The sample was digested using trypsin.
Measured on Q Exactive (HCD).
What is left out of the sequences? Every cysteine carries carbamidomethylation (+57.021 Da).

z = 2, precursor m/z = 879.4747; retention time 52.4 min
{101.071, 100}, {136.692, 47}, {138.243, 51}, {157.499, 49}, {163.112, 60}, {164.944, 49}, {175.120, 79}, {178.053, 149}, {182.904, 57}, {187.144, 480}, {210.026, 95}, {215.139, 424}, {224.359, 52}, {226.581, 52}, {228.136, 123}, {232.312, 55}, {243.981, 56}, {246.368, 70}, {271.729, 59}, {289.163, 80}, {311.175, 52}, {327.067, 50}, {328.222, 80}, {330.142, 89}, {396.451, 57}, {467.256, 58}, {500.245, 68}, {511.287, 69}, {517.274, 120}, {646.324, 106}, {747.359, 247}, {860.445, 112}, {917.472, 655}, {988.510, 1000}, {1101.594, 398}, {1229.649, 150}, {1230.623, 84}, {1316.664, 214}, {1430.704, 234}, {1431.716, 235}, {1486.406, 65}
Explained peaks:
  175.120 y1
  289.163 y2
  517.274 y4
  646.324 y5
  747.359 y6
  860.445 y7
  917.472 y8
  988.510 y9
  1101.594 y10
  1229.649 y11
  1316.664 y12
  1430.704 y13
  215.139 b2
  328.222 b3
  500.245 y4-NH3
  511.287 b5-H2O
  187.144 a2
  228.136 LN internal
  330.142 NSQ internal
  101.071 imm Q
  1431.716 y13 isotope
Best match: TLLNSQIAGLTEEVNR (very high, 99%)
Modified residues: none | Molecular formula: C74H128N22O27 | Calculated mass: 1756.9319 Da | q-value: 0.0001